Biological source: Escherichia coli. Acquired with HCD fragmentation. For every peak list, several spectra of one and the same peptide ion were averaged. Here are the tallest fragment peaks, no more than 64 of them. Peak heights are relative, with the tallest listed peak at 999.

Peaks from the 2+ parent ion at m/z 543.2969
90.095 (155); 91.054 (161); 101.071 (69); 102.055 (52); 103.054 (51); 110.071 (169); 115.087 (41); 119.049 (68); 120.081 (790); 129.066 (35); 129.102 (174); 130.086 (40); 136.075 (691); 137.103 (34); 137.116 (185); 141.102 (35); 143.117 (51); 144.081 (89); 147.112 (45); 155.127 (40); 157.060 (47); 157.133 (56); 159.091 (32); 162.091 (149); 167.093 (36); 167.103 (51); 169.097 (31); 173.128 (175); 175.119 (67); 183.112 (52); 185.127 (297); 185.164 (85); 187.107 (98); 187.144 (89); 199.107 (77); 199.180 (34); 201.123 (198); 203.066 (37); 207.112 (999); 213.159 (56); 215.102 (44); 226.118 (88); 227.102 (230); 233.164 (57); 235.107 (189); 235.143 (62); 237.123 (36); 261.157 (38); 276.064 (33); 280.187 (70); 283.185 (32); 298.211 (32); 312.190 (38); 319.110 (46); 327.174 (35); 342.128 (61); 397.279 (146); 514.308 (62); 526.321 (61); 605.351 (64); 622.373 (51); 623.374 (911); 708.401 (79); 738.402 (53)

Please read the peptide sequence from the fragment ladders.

Precursor (2+) at m/z 543.2969: neutral mass 1084.579 Da.

y series, C-terminal residue first, counted from water plus a proton (19.018):
y1 185.127: +166.109 = R(+10.01)
y2 298.211: +113.084 = L/I
y3 397.279: +99.068 = V
y4 526.321: +129.042 = E
y5 623.374: +97.053 = P
y6 738.402: +115.028 = D
MH+ exceeds the last y ion by 347.18, corresponding to residues left unassigned

Together the steps give (347.18 Da)DPEVLR[+10.0083], with each open stretch written as its mass. I and L are not distinguished.

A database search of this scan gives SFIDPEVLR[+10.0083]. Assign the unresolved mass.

347.18 = SFI (calculated 347.185)
Total: 1084.579 Da calculated, 1084.579 Da from the precursor.

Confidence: 99%
Explained peaks: imm E = 102.055 | imm F = 120.081 | y1 = 185.127 | internal-VL-CO = 185.164 | internal-PE-CO = 199.107 | a2 = 207.112 | internal-VL = 213.159 | internal-PE = 227.102 | internal-FI-CO = 233.164 | b2 = 235.107 | internal-FI = 261.157 | y2 = 298.211 | y5^2 = 312.190 | internal-DPE = 342.128 | y3 = 397.279 | y4 = 526.321 | y5 = 623.374 | y6 = 738.402